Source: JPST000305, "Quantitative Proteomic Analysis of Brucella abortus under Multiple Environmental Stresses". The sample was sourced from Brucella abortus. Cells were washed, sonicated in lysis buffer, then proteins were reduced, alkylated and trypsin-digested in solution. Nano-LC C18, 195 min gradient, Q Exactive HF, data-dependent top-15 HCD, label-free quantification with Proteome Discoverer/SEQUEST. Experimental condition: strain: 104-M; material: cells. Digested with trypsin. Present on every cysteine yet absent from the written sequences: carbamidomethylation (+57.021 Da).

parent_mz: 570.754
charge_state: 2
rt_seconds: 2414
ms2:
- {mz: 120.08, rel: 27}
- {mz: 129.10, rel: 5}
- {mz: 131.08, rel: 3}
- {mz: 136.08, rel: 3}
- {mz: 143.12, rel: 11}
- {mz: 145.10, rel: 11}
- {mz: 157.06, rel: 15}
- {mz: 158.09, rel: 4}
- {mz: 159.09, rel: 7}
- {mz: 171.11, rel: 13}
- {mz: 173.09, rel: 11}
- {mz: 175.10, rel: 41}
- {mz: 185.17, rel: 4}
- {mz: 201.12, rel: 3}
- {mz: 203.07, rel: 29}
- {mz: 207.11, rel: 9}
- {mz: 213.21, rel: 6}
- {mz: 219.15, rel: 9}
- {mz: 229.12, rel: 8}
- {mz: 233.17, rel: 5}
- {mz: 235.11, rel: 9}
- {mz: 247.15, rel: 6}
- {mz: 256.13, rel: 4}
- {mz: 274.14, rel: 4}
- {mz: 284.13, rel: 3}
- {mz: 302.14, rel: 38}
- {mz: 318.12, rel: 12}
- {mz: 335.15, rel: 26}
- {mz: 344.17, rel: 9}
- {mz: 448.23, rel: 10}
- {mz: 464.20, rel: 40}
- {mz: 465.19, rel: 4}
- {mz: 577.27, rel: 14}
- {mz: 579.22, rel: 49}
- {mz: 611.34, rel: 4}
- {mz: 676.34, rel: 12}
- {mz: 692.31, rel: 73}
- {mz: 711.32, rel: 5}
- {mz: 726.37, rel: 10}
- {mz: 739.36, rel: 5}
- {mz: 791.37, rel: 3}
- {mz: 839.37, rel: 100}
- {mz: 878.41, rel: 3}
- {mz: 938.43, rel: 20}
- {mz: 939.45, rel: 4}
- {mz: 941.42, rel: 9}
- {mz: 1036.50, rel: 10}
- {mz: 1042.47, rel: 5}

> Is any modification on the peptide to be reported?
None.

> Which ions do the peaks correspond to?
335.15 = y2 | 464.20 = y3 | 579.22 = y4 | 692.31 = y5 | 839.37 = y6 | 938.43 = y7 | 203.07 = b2 | 302.14 = b3 | 158.09 = y1-17 | 318.12 = y2-17 | 284.13 = b3-18 | 274.14 = a3 | 201.12 = internal LD-28 | 219.15 = internal VF-28 | 229.12 = internal LD | 247.15 = internal VF | 120.08 = imm(F)

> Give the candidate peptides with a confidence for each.
SDVFLDECR
Confidence: high
Lower-ranked matches: nothing close

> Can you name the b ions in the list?
b2 and b3.

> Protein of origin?
mannose-1-phosphate guanylyltransferase (BruAb1_0561, Q57EJ2), residues 204 to 212.

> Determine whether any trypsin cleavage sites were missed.
No, none.

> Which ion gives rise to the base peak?
Peak m/z 839.37 -> y6: the last 6 residues (FLDECR), charge 1+.